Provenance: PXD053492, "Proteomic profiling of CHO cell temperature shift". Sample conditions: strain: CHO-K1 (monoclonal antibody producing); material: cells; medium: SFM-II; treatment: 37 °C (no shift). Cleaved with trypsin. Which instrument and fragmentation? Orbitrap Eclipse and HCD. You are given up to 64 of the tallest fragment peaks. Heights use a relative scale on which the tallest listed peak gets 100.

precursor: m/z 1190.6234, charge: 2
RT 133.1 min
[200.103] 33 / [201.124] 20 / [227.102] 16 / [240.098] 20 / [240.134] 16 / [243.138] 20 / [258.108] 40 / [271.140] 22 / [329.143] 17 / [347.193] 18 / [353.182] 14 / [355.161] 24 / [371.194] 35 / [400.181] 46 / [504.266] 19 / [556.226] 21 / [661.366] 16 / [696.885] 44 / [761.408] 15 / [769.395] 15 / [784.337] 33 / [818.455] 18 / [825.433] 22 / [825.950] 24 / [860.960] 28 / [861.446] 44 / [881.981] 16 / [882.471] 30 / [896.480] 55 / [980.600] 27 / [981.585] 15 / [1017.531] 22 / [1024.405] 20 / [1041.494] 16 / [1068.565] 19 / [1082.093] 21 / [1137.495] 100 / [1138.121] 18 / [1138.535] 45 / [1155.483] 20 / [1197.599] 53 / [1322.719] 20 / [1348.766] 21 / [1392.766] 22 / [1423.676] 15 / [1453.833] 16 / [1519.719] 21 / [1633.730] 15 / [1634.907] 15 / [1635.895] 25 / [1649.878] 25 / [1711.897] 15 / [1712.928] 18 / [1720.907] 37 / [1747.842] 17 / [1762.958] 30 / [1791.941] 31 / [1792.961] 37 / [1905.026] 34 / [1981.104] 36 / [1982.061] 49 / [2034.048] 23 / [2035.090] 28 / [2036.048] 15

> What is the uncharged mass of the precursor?
First m/z − 1.00728, then × 2: 2379.232 Da.

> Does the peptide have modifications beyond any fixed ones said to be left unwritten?
Yes, it bears carbamidomethylation on C9.

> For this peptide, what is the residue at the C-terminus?
S, that is, serine.

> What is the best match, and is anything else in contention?
AAGAEPATC(+57.02)VLRPELLAAIEQLS
Reliability: near certain, 99%

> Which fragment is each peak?
200.103 -> b3, 201.124 -> y2-H2O, 240.098 -> int(GAE-H2O), 258.108 -> int(GAE), 271.140 -> b4, 329.143 -> int(AGAE), 347.193 -> y3, 353.182 -> int(IEQ-H2O), 355.161 -> int(GAEP), 371.194 -> int(IEQ), 400.181 -> b5, 661.366 -> y12-H2O++, 825.433 -> b16++, 860.960 -> b17++, 896.480 -> b18++, 1017.531 -> b20++, 1041.494 -> b11, 1082.093 -> y20-H2O++, 1138.121 -> b22++, 1197.599 -> b12, 1322.719 -> y12-NH3, 1423.676 -> b14, 1649.878 -> b16, 1720.907 -> b17, 1791.941 -> b18, 1905.026 -> b19, 1981.104 -> y18, 2034.048 -> b20

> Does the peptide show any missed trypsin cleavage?
Missed sites: 0.

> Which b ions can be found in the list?
b3, b4, b5, b11, b12, b14, b16, b17, b18, b19, b20 and b22.

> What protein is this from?
UBX domain-containing protein 6 (Ubxn6, G3HCG0), residues 420 to 442; number of other genes with the same peptide: 1.

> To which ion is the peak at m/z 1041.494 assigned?
The peak at m/z 1041.494 is assigned to b11, which represents the first 11 residues (AAGAEPATCVL), charge 1+.